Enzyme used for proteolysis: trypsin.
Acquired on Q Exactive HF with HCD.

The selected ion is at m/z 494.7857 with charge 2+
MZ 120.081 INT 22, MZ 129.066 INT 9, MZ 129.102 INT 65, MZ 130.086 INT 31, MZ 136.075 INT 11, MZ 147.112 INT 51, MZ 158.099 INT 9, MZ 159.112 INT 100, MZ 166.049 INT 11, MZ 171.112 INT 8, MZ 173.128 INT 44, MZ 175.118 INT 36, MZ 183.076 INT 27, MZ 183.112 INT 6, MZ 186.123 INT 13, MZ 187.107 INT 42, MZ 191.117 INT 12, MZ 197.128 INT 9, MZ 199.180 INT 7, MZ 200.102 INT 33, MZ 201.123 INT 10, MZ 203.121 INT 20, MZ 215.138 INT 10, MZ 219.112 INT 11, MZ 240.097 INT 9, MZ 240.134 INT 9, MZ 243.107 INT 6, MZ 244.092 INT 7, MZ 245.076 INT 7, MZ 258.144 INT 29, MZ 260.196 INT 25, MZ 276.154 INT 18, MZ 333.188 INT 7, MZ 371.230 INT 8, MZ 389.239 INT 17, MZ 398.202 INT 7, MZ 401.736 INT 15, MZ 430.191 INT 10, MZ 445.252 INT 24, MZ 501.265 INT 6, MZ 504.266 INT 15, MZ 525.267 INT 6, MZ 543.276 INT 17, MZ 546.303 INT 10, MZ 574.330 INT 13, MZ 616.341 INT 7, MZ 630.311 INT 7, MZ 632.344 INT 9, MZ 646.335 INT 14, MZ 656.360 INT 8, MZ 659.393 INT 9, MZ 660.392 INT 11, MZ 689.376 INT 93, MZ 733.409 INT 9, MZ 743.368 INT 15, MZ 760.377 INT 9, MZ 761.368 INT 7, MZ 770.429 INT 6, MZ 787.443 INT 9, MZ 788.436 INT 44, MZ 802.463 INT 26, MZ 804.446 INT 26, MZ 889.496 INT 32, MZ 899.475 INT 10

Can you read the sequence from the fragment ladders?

Precursor: m/z 494.7857; charge: 2+; neutral mass: 987.557 Da.

The y series is read from the C-terminus and starts from water plus a proton (19.018):
y1 147.112: +128.094 = K
y2 260.196: +113.084 = L/I
y3 389.239: +129.043 = E
y4 504.266: +115.027 = D
y6 689.376: +185.110 = a gap consistent with G + K
y7 802.463: +113.087 = L/I
y8 889.496: +87.033 = S
Last y ion to whole peptide (MH+): 99.07 = V

What the steps support is VSL<gap 185.110>DELK; they leave the rest open. Read L as L or I.

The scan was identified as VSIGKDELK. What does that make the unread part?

GK weighs 185.116, for the gap of 185.110.
Peptide mass: 987.560 Da (calculated).

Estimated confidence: 99%
Ions assigned:
y1-H2O	129.102
y1-NH3	130.086
y1	147.112
a2	159.112
b2	187.107
int(SIG-H2O)	240.134
int(SIG)	258.144
y2	260.196
y3-H2O	371.230
y3	389.239
y7(2+)	401.736
int(GKDE)	430.191
y8(2+)	445.252
y4	504.266
y6	689.376
y7	802.463
y8	889.496